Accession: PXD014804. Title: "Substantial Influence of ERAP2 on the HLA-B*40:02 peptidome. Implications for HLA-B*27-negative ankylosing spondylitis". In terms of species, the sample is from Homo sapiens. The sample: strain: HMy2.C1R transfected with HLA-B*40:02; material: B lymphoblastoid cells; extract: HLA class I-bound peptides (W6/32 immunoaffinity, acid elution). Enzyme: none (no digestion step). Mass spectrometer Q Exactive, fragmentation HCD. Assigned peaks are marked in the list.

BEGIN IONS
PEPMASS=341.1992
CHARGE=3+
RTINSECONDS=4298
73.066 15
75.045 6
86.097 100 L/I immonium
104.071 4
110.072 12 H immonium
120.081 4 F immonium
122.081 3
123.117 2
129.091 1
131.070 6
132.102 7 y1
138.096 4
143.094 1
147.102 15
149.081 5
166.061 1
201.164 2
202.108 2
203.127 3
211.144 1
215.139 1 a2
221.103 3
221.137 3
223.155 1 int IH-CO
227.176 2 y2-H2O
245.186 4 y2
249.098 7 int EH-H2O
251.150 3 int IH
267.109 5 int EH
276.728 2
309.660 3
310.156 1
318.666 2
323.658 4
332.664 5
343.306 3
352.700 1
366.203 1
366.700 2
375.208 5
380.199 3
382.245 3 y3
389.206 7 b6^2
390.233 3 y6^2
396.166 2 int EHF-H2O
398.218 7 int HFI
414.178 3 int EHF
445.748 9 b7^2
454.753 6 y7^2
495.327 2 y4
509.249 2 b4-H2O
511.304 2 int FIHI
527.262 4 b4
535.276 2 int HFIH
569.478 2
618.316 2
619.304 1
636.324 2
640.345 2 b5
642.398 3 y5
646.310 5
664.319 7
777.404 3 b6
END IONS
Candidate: IEHFIHII
Certainty: favoured
Also possible: IEHFIHLI, outside chance
Leucine and isoleucine cannot be told apart here.